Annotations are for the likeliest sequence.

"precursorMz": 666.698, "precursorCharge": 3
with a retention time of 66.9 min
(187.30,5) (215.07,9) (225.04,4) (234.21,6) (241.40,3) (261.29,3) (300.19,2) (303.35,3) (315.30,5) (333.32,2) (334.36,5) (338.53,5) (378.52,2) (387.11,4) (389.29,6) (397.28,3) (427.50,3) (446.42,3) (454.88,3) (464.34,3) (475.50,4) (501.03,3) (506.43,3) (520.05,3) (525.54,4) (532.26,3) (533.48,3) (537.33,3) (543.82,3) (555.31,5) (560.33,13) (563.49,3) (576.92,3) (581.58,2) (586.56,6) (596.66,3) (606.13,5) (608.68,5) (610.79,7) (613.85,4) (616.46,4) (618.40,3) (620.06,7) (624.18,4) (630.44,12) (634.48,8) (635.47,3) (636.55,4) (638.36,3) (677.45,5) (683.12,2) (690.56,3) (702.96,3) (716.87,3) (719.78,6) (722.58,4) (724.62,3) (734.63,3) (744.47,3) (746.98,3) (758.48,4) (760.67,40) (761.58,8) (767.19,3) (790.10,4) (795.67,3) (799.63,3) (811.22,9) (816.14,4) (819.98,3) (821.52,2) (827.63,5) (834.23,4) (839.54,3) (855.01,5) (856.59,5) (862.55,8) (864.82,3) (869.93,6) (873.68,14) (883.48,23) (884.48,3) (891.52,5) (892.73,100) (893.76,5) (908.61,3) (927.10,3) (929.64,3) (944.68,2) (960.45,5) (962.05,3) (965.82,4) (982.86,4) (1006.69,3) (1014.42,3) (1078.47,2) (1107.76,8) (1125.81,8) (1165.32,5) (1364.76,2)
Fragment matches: b2+ or y4-H2O++ at 215.07, y2+ at 234.21, y3+ at 333.32, y4+ at 446.42, b4+ at 506.43, y5+ at 560.33, b5-H2O+ at 616.46, y6-NH3+ at 630.44, b5+ or y11++ at 634.48, y12++ at 683.12, y13++ at 746.98, y7+ at 760.67, y7+ isotope at 761.58, y14++ at 811.22, y8+ at 873.68, b7+ at 891.52, y15++ at 892.73, y10+ at 1107.76, y12+ at 1364.76
Possible peptides: {"TIYKQPC(+57.02)FSLISNLVSK": "very strong, 99%"}
Modifications: carbamidomethylation on C7; Formula: C91H148N22O26S; Theoretical neutral mass: 1997.0656 Da; Intensity explained: 44%; Backbone bonds with an ion: 11 of 16; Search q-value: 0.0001

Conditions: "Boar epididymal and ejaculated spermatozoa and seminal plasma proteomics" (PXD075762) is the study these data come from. The biological source of the sample is Sus scrofa domesticus. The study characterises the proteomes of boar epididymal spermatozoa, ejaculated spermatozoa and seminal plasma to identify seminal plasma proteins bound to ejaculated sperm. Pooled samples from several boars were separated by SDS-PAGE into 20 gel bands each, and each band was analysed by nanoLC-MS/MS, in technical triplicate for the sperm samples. The digestion used trypsin. MS/MS on LTQ Orbitrap Velos, fragmentation by CID. Fragments were measured at unit resolution, so match them within 0.5 m/z.